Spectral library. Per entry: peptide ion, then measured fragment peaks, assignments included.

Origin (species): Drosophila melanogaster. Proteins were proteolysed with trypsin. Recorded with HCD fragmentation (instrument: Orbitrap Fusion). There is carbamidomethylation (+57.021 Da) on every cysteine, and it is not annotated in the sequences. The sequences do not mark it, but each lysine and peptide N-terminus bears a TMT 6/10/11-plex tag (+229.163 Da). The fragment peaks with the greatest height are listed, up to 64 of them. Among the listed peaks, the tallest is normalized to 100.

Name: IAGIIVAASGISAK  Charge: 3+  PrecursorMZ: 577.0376
118.406 7
120.081 19
143.118 8
191.246 6
199.816 7
206.593 6
227.963 31
230.170 26 tag ion
273.362 6
273.693 6
276.115 7
276.679 6
333.222 9
343.254 8 b1
349.244 18
376.276 28 y1
398.778 25
447.313 21 y2
471.313 18 b3
477.186 8
501.286 14
531.623 7
534.344 67 y3
556.401 9 a4
572.458 7
584.396 71 b4
677.427 9
697.480 100 b5
704.450 24 y5
724.369 10
791.484 11 y6
796.551 25 b6
867.588 20 b7
894.885 8
1011.668 8
1034.022 7
1079.344 7
1491.641 9
1555.572 8
1584.874 8
1639.925 8
1662.098 8
Assignment confidence: firm

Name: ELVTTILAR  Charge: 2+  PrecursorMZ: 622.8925
112.087 11 imm. R-17
114.066 7
115.086 17
116.070 13
120.081 19
136.076 11
155.081 7
157.133 7
158.092 30 y1-17
159.092 10
173.149 6
175.119 100 y1
200.102 11
215.139 8 TI internal
226.119 7
227.959 18
229.129 10 y2-17
230.169 70 tag ion
243.134 9
246.156 9 y2
298.175 7
313.187 7
331.218 18 a1
342.214 10 y3-17
352.197 10
359.212 50 b1
359.240 7 y3
369.224 14
376.276 18
378.228 7
393.233 14
444.301 7 a2
472.296 30 b2
472.322 7 y4
506.317 13
531.289 8
571.366 21 b3
600.879 14
602.325 15
654.403 17 b4-18
672.413 28 b4
674.420 17 y6
689.347 13
708.374 33
715.409 8
755.450 40 b5-18
757.437 7
773.456 40 b5
798.420 9
799.423 10
822.419 25
842.519 8
844.453 11
868.535 14 b6-18
881.459 13
886.569 36 y8
910.454 6
1015.614 13
1019.528 7
1042.626 10
1086.650 61
1087.650 67
1089.662 24
1090.656 39
Assignment confidence: firm

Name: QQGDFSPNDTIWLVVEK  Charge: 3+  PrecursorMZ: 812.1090
110.071 20
120.081 23 imm. F
136.076 15
142.671 7
154.274 7
159.092 65 imm. W
175.119 7
203.233 8
212.103 15 PN internal
227.103 8
227.958 28
230.077 9 ND internal
230.170 67 tag ion
272.176 13 IW-28 internal
290.160 7
300.170 30 IW internal
306.409 7
327.129 33 PND internal
343.257 9
358.228 8 b1
376.276 62 y1
377.239 7
393.139 13
410.166 37
414.292 10
422.742 9
428.177 11 PNDT internal
444.232 7
473.328 12
486.288 14 b2
505.318 69 y2
515.340 8
518.801 9
602.362 7
604.387 69 y3
614.408 19
624.064 8
642.708 8
658.335 42 b4
660.809 11
699.468 16
703.455 54 y4
777.411 12 a5
784.502 9
787.456 9
805.405 42 b5
809.887 19
816.541 19 y5
844.472 19
864.443 15 a6
874.425 12 b6-18
892.435 100 b6
1002.618 23 y6
1038.465 8
1041.963 7
1054.612 10
1104.534 7
1218.560 11 b9
1219.561 14 b9 M+1
1301.601 11 b10-18
1319.607 12 b10
1433.694 9
1491.579 8
2068.460 8
Assignment confidence: firm

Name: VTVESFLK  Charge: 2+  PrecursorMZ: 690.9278
110.071 8
120.081 12 imm. F
173.149 5
186.153 6
188.159 8
199.107 5
216.097 8
225.123 5
226.082 8
227.961 10
228.134 7
230.170 100 tag ion
244.092 12
301.243 28 a1
329.238 34 b1
343.254 10
371.225 9
376.275 41 y1
414.291 34
430.286 19 b2
432.229 7
442.323 11
447.312 14
463.308 7
476.278 4
489.360 20 y2
513.359 22
529.355 9 b3
540.797 5
541.391 8
549.311 13
576.355 7
576.391 5
627.402 37
636.428 9 y3
658.397 19 b4
673.407 36
681.922 5 precursor-18^2+
698.483 5
713.451 9
723.459 15 y4
724.419 5
741.445 75
745.429 16 b5
805.467 6
812.528 10
821.443 6
826.535 6
852.502 17 y5
854.528 20
864.507 8 a6
874.486 6 b6-18
892.494 16 b6
951.570 9 y6
968.571 12
1005.577 13 b7
1052.617 26 y7
1080.589 4
1097.614 14
1151.684 9
1222.718 24
1223.722 25
1225.729 11
1226.730 17
Assignment confidence: firm

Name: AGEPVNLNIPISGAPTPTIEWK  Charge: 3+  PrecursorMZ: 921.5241
120.081 38
136.075 35
167.093 12
169.133 17
171.113 17
175.119 31
181.097 17
183.149 49
199.107 42
211.144 23
227.102 59
227.956 14
228.134 20
230.169 78 tag ion
292.666 19
298.176 15 PIS internal
311.171 16 PVN internal
349.244 15
355.197 13 PISG internal
373.219 30
374.171 26
376.275 31 y1
377.238 28
398.239 18
399.221 20
426.235 13 PISGA internal
455.763 17
460.248 20
464.270 19
487.271 81 b3
502.296 13
562.355 53 y2
565.317 19
569.327 14
584.326 12 b4
593.312 93
655.399 17 a5
683.393 58 b5
690.365 30
691.402 47 y3
761.439 28
789.434 96
797.435 94 b6
804.482 16 y4
874.907 16
898.522 13
902.463 16
910.519 33 b7
987.951 37
996.568 14 a8
1002.582 58 y6
1015.531 25
1024.562 100 b8
1085.510 13
1086.013 33
1137.645 38 b9
1159.561 14
1194.052 21
1200.683 53 y8
1303.099 32
1319.589 15
1421.644 13
1626.915 14
1957.871 16
Assignment confidence: firm